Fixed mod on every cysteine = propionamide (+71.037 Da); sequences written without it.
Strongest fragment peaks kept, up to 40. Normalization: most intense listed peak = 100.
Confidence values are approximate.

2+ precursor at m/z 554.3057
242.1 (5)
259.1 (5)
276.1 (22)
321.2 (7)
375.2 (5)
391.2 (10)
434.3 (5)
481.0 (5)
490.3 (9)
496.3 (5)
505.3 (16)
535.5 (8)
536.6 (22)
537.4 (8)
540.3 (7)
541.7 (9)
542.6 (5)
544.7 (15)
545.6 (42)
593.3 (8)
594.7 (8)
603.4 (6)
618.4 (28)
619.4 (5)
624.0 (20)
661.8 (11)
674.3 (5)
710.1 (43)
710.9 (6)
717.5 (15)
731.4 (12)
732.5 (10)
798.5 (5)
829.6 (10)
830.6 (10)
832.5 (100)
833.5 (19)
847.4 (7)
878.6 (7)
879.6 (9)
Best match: FQDVIALSSK
ID confidence: firm, 99%
Elemental formula: C50H82N12O16 | Monoisotopic mass: 1106.5972 Da | Mass error: -0.3 ppm | Measured neutral mass: 1106.597 Da | Order not fixed by the main ion series: S8-K10
Peaks accounted for:
242.1 (5) (?)
259.1 (5) (b_2-NH3+)
276.1 (22) (b_2+)
321.2 (7) (y_3+)
375.2 (5) (?)
391.2 (10) (b_3+)
434.3 (5) (y_4+)
481.0 (5) (y_9++)
490.3 (9) (b_4+)
496.3 (5) (?)
505.3 (16) (y_5+)
535.5 (8) (?)
536.6 (22) (?)
537.4 (8) (?)
540.3 (7) (?)
541.7 (9) (?)
542.6 (5) (?)
544.7 (15) (?)
545.6 (42) (precursor-H2O++)
593.3 (8) (?)
594.7 (8) (?)
603.4 (6) (b_5+)
618.4 (28) (y_6+)
619.4 (5) (y_6+ iso1)
624.0 (20) (?)
661.8 (11) (?)
674.3 (5) (b_6+)
710.1 (43) (?)
710.9 (6) (?)
717.5 (15) (y_7+)
731.4 (12) (?)
732.5 (10) (?)
798.5 (5) (?)
829.6 (10) (?)
830.6 (10) (?)
832.5 (100) (y_8+)
833.5 (19) (y_8+ iso1)
847.4 (7) (?)
878.6 (7) (?)
879.6 (9) (?)

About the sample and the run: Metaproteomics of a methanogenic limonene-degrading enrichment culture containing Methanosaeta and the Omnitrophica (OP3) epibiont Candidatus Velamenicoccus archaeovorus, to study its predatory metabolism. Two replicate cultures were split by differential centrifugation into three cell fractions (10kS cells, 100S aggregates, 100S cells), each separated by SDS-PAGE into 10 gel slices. Experimental condition: run type: fraction series; organism: Methanosaeta and Candidatus Velamenicoccus archaeovorus (enrichment culture); material: cells; medium: methanogenic medium with limonene as carbon source; extract: 10 000 S pellet (10kS cells); fraction: gel slice 02. Proteins were cut into peptides with trypsin. Setup: LTQ Orbitrap Velos, CID. Low-resolution MS/MS; allow 0.5 m/z on fragment masses.